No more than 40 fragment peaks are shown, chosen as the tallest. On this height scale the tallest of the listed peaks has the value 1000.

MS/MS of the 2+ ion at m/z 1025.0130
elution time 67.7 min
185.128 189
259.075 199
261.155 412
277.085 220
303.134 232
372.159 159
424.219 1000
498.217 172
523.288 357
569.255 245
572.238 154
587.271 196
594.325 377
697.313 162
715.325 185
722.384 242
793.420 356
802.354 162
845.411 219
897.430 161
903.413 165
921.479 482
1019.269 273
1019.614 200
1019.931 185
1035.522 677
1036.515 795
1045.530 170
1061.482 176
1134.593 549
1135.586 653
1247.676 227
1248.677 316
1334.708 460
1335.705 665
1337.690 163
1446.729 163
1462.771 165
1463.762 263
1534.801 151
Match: ALTDN[Deamidated]AQSLVNGAAQAVYNK
Assignment confidence: likely
Other contenders: ALTDNAQ[Deamidated]SLVNGAAQAVYNK [long shot]
The peaks do not settle the modification site.
Peak annotations for the first candidate: y3+ at 424.219, y10+ at 1035.522, y13+ M+1 at 1335.705, y11+ at 1134.593, y9+ at 921.479, y13+ at 1334.708, y2+ at 261.155, y5+ at 594.325, y4+ at 523.288, y7+ at 793.420, y12+ M+1 at 1248.677, y14+ M+1 at 1463.762, b6-H2O+ at 569.255, y6+ at 722.384, y12+ at 1247.676, b6+ at 587.271, b2+ at 185.128, b7+ at 715.325, b5-H2O+ at 498.217, y14+ at 1462.771, b7-H2O+ at 697.313, b8+ at 802.354, b9-H2O+ at 897.430

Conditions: The analysed material came from Synechocystis sp. PCC 6803 substr. GT-S. Sample conditions: treatment: BS3 chemical cross-linking. The peptides come from proteins digested with trypsin. Measurements were performed with Q Exactive HF as the instrument.